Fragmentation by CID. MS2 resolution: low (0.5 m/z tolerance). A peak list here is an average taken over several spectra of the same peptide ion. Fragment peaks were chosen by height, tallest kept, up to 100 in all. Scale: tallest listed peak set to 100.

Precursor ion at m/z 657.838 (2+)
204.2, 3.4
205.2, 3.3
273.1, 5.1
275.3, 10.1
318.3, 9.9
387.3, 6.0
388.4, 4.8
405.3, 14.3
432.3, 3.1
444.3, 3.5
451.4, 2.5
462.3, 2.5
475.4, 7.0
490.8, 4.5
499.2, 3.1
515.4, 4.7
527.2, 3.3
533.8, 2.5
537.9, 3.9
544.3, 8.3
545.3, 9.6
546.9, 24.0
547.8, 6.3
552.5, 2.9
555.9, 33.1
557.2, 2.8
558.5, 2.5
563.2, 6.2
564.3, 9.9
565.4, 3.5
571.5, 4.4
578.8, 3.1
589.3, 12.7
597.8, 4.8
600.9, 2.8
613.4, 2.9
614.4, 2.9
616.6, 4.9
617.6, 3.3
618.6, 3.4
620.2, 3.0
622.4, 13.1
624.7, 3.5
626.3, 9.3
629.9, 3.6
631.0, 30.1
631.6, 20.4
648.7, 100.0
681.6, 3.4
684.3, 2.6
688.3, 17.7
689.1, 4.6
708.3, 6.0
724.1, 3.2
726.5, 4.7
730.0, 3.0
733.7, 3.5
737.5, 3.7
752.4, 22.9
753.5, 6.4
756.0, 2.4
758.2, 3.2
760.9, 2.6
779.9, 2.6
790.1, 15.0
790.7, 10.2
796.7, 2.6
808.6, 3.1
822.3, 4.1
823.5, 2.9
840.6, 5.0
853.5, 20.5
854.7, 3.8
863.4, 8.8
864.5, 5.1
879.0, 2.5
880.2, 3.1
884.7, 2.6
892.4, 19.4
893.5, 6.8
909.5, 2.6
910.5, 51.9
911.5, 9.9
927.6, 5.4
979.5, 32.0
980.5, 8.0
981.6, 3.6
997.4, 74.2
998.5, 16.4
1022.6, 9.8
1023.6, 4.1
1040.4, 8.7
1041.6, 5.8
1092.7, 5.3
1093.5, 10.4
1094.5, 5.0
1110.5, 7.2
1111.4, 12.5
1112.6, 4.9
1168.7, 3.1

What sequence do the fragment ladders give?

Converting the precursor at m/z 657.838 (2+) to neutral mass gives 1313.661 Da.

With water plus a proton (19.018) as the starting point, the y ladder from the C-terminus reads:
y2 204.2: +185.2 = possibly A + N, or G + K/Q
y3 275.3: +71.1 = A
y5 475.4: +200.1 = possibly A + E, or C + P, or L/I + S, or T + V
y6 589.3: +113.9 = N
y7 752.4: +163.1 = Y
y8 853.5: +101.1 = T
y9 910.5: +57.0 = G
y10 997.4: +86.9 = S
Difference between MH+ and the last y ion: 317.3 = possibly M + W

For the b series, read from the N-terminus and start from a proton (1.007):
b? 318.3: +317.3 = possibly M + W
b? 405.3: +87.0 = S
b? 462.3: +57.0 = G
b? 563.2: +100.9 = T
b? 726.5: +163.3 = Y
b? 927.6: +201.1 = possibly N + S
b? 1040.4: +112.8 = L/I
b? 1111.4: +71.0 = A
b? 1168.7: +57.3 = G
What remains between the final b ion and the whole peptide (MH+, less water)? 128.0 = K/Q

b 927.6 plus y 475.4 differs from the neutral mass plus two protons by 87.3 = S

Reading, N- to C-terminus: <gap 317.3>SGTYNSLAG(K/Q) (unresolved stretches are given as masses). Read L as L or I.

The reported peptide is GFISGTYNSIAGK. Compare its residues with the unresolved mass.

Gap 317.3 -> GFI (317.174)
Peptide mass: 1313.662 Da (calculated).

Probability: 99%
Peak labels: 204.2 y2; 275.3 y3; 475.4 y5; 589.3 y6; 752.4 y7; 853.5 y8; 910.5 y9; 997.4 y10; 555.9 y11(2+); 318.3 b3; 405.3 b4; 462.3 b5; 563.2 b6; 726.5 b7; 927.6 b9; 1040.4 b10; 1111.4 b11; 1168.7 b12; 892.4 y9-18; 1092.7 y11-18; 546.9 y11-18(2+); 387.3 b4-18; 444.3 b5-18; 545.3 b6-18; 708.3 b7-18; 909.5 b9-18; 1022.6 b10-18; 1093.5 b11-18 or y11-17; 648.7 precursor-18(2+); 753.5 y7 M+1; 911.5 y9 M+1; 998.5 y10 M+1; 1041.6 b10 M+1; 1112.6 b11 M+1